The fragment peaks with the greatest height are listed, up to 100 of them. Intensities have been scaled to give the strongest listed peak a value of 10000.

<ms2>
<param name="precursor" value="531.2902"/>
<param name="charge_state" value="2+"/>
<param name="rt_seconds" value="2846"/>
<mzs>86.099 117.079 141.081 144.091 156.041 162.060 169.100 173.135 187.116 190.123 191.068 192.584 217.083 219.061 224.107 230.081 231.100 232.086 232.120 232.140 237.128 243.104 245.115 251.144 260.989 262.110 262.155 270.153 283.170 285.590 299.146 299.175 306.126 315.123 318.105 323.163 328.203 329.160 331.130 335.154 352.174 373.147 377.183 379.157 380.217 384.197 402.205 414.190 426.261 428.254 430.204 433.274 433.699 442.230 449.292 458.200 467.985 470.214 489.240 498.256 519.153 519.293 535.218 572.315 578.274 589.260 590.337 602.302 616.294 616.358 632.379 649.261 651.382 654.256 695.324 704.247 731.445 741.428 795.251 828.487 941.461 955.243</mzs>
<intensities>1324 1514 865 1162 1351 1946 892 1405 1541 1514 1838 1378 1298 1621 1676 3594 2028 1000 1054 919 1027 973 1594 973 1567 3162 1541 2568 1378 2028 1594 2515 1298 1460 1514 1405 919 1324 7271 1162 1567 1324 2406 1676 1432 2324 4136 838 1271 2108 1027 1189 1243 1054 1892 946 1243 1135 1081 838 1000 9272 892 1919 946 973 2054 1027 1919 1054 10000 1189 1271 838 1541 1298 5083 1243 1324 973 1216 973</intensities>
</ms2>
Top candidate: TDNVISSIGR
Estimated confidence: very high, 99%
Modifications: none | Formula: C43H76N14O17 | Error: +13.7 ppm | Matched intensity: 30% | Bond coverage: 5 of 9
Peaks accounted for: 86.099: imm(L/I); 217.083: b2; 232.140: y2; 251.144: y5-H2O²⁺; 328.203: y3-NH3; 331.130: b3; 402.205: a4; 430.204: b4; 442.230: internal DNVI; 519.293: y5; 632.379: y6; 731.445: y7

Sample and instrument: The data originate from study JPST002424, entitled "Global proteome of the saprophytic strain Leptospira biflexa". The study catalogues the global proteome of the saprophytic spirochete Leptospira biflexa serovar Patoc strain Patoc 1 (Paris). It compares the proteome with that of pathogenic Leptospira interrogans by orthology analysis. The runs are gel sections of SDS-PAGE lanes of L. biflexa protein samples. The sample: organism: Leptospira biflexa; strain: serovar Patoc strain Patoc 1 (Paris); fraction: gel section 11. The protease here was trypsin. Note that the instrument was Q Exactive.